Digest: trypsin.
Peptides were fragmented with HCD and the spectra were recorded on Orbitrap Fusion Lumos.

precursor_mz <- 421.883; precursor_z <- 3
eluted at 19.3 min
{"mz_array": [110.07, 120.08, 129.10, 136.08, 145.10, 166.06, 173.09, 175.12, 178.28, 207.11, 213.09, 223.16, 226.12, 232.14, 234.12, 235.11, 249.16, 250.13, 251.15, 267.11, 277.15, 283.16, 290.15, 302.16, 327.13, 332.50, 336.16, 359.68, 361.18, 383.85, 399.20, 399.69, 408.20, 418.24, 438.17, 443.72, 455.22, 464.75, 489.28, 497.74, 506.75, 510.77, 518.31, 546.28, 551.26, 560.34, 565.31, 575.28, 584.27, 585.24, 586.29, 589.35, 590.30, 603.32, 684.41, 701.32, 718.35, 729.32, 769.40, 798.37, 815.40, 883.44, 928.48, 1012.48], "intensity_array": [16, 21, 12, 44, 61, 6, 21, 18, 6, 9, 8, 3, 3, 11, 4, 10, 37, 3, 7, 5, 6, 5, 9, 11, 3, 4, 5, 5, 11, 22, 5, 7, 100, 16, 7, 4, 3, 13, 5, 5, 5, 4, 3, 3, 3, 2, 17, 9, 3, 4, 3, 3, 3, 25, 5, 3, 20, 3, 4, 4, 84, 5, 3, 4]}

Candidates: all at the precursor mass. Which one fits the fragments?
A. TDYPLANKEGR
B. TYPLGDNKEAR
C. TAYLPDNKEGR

C, that is, TAYLPDNKEGR.

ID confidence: almost certain
Peak labels: 136.08 Y immonium, 145.10 a2, 173.09 b2, 175.12 y1, 207.11 internal-AY-CO, 213.09 internal-PD, 232.14 y2, 235.11 internal-AY, 249.16 internal-YL-CO, 277.15 internal-YL, 302.16 y5^2, 327.13 internal-PDN, 336.16 b3, 359.68 y6^2, 361.18 y3, 399.20 y7-H2O^2, 399.69 y7-NH3^2, 408.20 y7^2, 443.72 b8-NH3^2, 455.22 internal-PDNK, 464.75 y8^2, 489.28 y4, 546.28 y9^2, 584.27 internal-PDNKE, 586.29 y5-NH3, 603.32 y5, 701.32 y6-NH3, 718.35 y6, 798.37 y7-NH3, 815.40 y7, 928.48 y8